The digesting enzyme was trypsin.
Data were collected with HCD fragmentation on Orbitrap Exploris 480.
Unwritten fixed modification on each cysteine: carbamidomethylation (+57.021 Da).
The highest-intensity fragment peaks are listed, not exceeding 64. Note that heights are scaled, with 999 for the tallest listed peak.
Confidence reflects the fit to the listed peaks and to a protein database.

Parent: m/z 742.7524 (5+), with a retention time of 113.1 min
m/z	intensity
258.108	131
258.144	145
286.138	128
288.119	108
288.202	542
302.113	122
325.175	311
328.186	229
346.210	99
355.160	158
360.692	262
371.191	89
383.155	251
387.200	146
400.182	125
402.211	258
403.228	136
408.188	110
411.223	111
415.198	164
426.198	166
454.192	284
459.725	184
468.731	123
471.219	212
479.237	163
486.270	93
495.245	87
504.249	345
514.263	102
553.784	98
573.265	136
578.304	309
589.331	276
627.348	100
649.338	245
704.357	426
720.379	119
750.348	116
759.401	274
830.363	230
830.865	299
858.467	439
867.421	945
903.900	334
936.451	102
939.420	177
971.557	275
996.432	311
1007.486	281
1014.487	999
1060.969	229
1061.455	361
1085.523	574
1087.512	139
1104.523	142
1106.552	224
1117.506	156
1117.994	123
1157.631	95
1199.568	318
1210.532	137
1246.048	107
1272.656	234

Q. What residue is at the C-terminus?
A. R, arginine.

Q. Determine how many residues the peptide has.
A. Residues: 36.

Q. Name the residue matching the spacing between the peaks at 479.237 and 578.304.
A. The peaks are 99.067 apart, matching valine (V) with residue mass 99.068.

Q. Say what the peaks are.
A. [(258.11, "internal AGE"), (286.14, "internal DAV"), (288.12, "internal ATD"), (325.18, "b8^2+"), (360.69, "b9^2+"), (371.19, "internal IAGE"), (387.20, "y3"), (402.21, "b10-18^2+"), (411.22, "b10^2+"), (459.73, "b11-18^2+"), (468.73, "b11^2+"), (479.24, "b6"), (495.25, "b12-18^2+"), (504.25, "b12^2+"), (553.78, "b13^2+"), (578.30, "b7"), (649.34, "b8"), (720.38, "b9"), (750.35, "y13^2+"), (830.36, "y14^2+"), (830.87, "y14^2+ isotope"), (903.90, "y15^2+"), (936.45, "b11"), (939.42, "y16^2+"), (996.43, "y17^2+"), (1007.49, "b12"), (1060.97, "y18^2+"), (1106.55, "b13"), (1117.51, "y19^2+"), (1210.53, "y21^2+"), (1246.05, "y22^2+"), (1272.66, "b15-18")]

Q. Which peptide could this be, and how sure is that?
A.
#1 HAAGAAVAATDAVIAGELENAFCCARPPGHHAEPDR	very strong, 99%

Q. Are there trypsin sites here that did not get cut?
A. It has none.

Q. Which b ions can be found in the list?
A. b6, b7, b8, b9, b10, b11, b12 and b13.